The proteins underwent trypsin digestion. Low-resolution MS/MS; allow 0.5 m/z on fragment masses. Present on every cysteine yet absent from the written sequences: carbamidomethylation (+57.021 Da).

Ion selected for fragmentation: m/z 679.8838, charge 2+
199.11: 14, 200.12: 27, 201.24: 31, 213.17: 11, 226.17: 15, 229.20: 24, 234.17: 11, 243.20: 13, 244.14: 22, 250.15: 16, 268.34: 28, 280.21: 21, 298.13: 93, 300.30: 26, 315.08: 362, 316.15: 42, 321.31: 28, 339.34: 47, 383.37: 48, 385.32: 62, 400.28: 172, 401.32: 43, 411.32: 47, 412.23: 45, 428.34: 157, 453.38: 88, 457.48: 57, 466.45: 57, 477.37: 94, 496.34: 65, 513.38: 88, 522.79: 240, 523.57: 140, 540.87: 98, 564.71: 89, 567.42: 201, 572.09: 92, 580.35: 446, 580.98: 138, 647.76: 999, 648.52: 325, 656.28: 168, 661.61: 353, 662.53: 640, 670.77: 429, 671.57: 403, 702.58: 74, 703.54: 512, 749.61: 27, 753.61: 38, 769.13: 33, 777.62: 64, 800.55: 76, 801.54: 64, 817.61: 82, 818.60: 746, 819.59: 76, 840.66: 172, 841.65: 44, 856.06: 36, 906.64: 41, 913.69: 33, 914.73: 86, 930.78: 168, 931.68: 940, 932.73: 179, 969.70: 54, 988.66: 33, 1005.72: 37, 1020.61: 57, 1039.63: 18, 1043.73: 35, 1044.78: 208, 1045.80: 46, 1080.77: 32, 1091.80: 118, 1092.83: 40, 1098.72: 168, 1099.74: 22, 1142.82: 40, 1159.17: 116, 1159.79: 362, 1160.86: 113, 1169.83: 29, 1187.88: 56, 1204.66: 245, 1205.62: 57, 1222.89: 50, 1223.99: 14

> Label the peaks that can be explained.
268.34 y_2 +LK[Label:13C(6)15N(2)]
339.34 y_3 +A
453.38 y_4 +N
567.42 y_5 +N
703.54 y_6 +K[Label:13C(6)15N(2)]
818.60 y_7 +D
931.68 y_8 +I
466.45 y_8^2
1044.78 y_9 +I
522.79 y_9^2
1159.79 y_10 +D
580.35 y_10^2
200.12 b_2 +AQ
315.08 b_3 +D
428.34 b_4 +I
656.28 b_6 +ID
906.64 b_8 +K[Label:13C(6)15N(2)]N
1020.61 b_9 +N
1091.80 b_10 +A
1204.66 b_11 +L
321.31 y_3-H2O
800.55 y_7-H2O
913.69 y_8-H2O
914.73 y_8-NH3
1142.82 y_10-NH3
298.13 b_3-NH3
411.32 b_4-NH3
400.28 a_4
513.38 a_5
670.77 prec-H2O^2
819.59 y_7 isotope
932.73 y_8 isotope
1045.80 y_9 isotope
1092.83 b_10 isotope
1160.86 y_10 isotope
1205.62 b_11 isotope

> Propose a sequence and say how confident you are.
#1 AQDIIDK[Label:13C(6)15N(2)]NNALK[Label:13C(6)15N(2)] | 0.99